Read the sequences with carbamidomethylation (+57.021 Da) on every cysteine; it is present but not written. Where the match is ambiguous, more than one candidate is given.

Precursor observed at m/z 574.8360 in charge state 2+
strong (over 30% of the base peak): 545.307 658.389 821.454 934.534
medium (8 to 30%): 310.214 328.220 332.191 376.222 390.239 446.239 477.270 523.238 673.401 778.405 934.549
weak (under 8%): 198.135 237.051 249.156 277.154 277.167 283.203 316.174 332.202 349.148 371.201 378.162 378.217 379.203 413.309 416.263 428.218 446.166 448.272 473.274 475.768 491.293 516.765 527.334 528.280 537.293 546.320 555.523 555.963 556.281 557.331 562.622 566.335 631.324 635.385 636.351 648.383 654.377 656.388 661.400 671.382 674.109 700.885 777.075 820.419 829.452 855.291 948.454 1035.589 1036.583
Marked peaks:
332.19 → y4
446.24 → y5 +N
545.31 → y6 +V
658.39 → y7 +I
821.45 → y8 +Y
934.53 → y9 +L
1035.59 → y10 +T
328.22 → b3 +LTL
491.29 → b4 +Y
528.28 → y6-NH3
310.21 → b3-H2O
473.27 → b4-H2O
277.15 → int(LY)
376.22 → int(YIV)
390.24 → int(LYI)
ID: LTLYIVNAGGK (0.99)
PTMs: none
Precursor mass error: -2.3 ppm
Share of listed intensity explained: 58%
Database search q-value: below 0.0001
Organism: Brucella abortus

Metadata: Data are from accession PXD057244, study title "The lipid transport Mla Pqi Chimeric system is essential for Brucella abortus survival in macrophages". The sample analysed here came from Brucella abortus. The sample: material: cell lysate; extract: Strep-tag affinity pull-down of MpcA (MagStrep XT beads). Enzyme: trypsin. What were the spectra measured on? timsTOF Pro.